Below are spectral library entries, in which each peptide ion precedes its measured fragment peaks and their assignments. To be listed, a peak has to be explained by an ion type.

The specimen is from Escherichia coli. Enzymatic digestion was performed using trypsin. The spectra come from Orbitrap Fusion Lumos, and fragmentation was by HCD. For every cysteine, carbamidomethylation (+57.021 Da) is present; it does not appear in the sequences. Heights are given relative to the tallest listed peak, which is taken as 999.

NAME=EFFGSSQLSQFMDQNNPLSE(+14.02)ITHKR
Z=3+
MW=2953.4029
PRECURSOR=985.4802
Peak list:
175.120:156 = y1
249.124:541 = a2
259.109:123 = b2-H2O
277.119:396 = b2
303.215:92 = y2
406.178:183 = b3-H2O
424.189:81 = b3
440.275:80 = y3
442.753:57 = y7 2+
463.200:121 = b4-H2O
541.323:140 = y4
547.822:198 = y9 2+
550.232:114 = b5-H2O
654.407:61 = y5
717.383:72 = y12-NH3 2+
725.895:198 = y12 2+
783.408:145 = y13 2+
797.466:86 = y6
848.929:196 = y14 2+
878.407:122 = b8-H2O
884.497:191 = y7
893.442:417 = y23 3+
896.418:89 = b8
922.463:326 = y15 2+
977.982:97 = y16-NH3 2+
979.475:788 = parent-H2O 3+
1021.497:101 = y17-NH3 2+
1030.008:999 = y17 2+
1078.039:85 = y18-NH3 2+
1086.550:561 = y18 2+
1094.635:306 = y9
1141.573:60 = y19-H2O 2+
1142.070:135 = y19-NH3 2+
1150.579:308 = y19 2+
1185.585:63 = y20-NH3 2+
1194.096:549 = y20 2+
1208.678:87 = y10
1229.099:95 = y21-NH3 2+
1237.612:367 = y21 2+
1257.118:68 = y22-H2O 2+
1257.615:121 = y22-NH3 2+
1266.123:890 = y22 2+
1322.720:54 = y11
1331.150:98 = y23-NH3 2+
1339.658:664 = y23 2+
1450.781:117 = y12
1565.810:88 = y13
1696.847:57 = y14
Probability correct: 90%

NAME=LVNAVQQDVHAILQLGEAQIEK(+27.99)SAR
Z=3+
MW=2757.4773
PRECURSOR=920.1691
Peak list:
175.120:167 = y1
246.157:118 = y2
333.189:222 = y3
398.241:145 = b4
489.280:206 = y4
615.330:103 = y11 2+
618.323:419 = y5
644.857:173 = b12 2+
679.360:133 = y12 2+
701.399:118 = b13 2+
731.404:409 = y6
765.429:742 = b14 2+
821.971:357 = b15 2+
850.481:220 = b16 2+
859.466:373 = y7
914.167:159 = parent-H2O 3+
915.003:271 = b17 2+
930.503:342 = y8
950.521:294 = b18 2+
1014.551:240 = b19 2+
1059.547:323 = y9
1071.093:294 = b20 2+
1116.568:999 = y10
1123.088:103 = y20-NH3 2+
1131.600:129 = y20 2+
1135.615:174 = b21 2+
1175.613:103 = b11
1181.132:119 = y21 2+
1213.659:152 = b22 2+
1214.161:319 = b22 2+ isotope
1216.650:113 = y22 2+
1229.653:232 = y11
1273.676:138 = y23 2+
1274.177:252 = y23 2+ isotope
1288.706:196 = b12
1357.713:142 = y12
1401.790:214 = b13
1529.849:101 = b14
Probability correct: 90%

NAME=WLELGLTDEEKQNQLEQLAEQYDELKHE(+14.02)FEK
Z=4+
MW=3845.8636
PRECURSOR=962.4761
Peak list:
159.092:218 = imm. W
243.135:45 = int LE
272.177:590 = a2
300.172:424 = b2
423.226:48 = y3
429.215:302 = b3
542.299:137 = b4
566.284:47 = y4
599.321:74 = b5
703.343:129 = y5
712.405:40 = b6
804.884:63 = y12 2+
831.439:50 = y6
840.402:144 = y13 2+
842.914:51 = b14 2+
887.935:45 = y14-H2O 2+
896.944:84 = y14 2+
899.457:38 = b15 2+
930.795:48 = y22 3+
944.524:38 = y7
957.975:61 = parent-H2O 4+
958.220:529 = parent-NH3 4+
958.471:986 = parent-NH3 4+ isotope
973.806:38 = y23 3+
974.142:75 = y23 3+ isotope
1012.151:142 = y24 3+
1025.494:188 = y16 2+
1045.833:311 = y25 3+
1073.565:70 = y8
1082.036:198 = y17 2+
1083.528:158 = y26 3+
1102.535:899 = y27 3+
1140.230:376 = y28 3+
1146.065:59 = y18 2+
1171.572:40 = y9-NH3
1183.244:999 = y29 3+
1188.590:79 = y9
1203.088:71 = y19 2+
1220.939:235 = y30 3+
1258.607:39 = y20-NH3 2+
1267.117:45 = y20 2+
1351.657:132 = y10
1479.715:49 = y11
1608.758:61 = y12
1679.798:76 = y13
Probability correct: 85%